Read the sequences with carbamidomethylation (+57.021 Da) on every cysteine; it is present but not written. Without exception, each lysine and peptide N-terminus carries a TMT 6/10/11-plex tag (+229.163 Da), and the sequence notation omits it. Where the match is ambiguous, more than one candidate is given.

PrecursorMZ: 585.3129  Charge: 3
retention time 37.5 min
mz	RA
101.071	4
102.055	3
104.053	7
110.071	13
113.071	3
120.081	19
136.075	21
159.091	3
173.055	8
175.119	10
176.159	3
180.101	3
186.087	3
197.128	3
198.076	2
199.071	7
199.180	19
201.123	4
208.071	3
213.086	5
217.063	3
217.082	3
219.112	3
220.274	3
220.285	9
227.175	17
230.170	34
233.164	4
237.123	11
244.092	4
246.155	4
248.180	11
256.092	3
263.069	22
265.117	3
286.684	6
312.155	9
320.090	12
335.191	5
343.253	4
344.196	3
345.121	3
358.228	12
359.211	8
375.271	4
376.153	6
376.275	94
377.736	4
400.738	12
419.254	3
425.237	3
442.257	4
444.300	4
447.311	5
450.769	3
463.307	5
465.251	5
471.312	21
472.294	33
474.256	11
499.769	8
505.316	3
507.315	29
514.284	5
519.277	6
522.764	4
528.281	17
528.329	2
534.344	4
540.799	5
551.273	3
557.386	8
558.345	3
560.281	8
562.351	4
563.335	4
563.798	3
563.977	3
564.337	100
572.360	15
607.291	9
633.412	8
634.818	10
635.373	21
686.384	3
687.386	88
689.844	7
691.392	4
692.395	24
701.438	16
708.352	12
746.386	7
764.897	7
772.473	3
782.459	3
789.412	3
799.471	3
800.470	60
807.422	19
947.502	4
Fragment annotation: y1 +K 376.275; y2 +M 507.315; y3 +G 564.337; y4 +A 635.373; y5 +G 692.395; y6 +D 807.422; b1 +Q 358.228; b2 +I 471.312; b3 +T 572.360; b4 +D 687.386; b5 +L 800.470; b6 +M(+15.99) 947.502; y6-H2O 789.412; y11-H2O(2+) 689.844; b5-H2O 782.459; a5 772.473; p-CH4SO(3+) 563.977; internal DG 173.055; internal GAG 186.087; internal TD-H2O 199.071; internal TD 217.082; internal DGA 244.092; internal M(+15.99)D 263.069; internal M(+15.99)DG 320.090; internal DLM(+15.99) 376.153; imm Q 101.071; imm M 104.053; whole tag 230.170
Sequences that fit:
1. QITDLM(+15.99)DGAGMK (secure)
Modifications: oxidation on M6; Formula: C68[13C]8H130N16[15N]2O24S2; Calculated monoisotopic mass: 1752.9156 Da; Error: +0.7 ppm; Matched intensity: 56%; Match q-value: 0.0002; Precursor neutral mass: 1752.917 Da; Residues the ladder does not order: none

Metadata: This sample is of Oceanidesulfovibrio marinus origin. Sample conditions: run type: fraction series; strain: CS1; material: cells. Digested with trypsin. Instrument: Q Exactive Plus, HCD.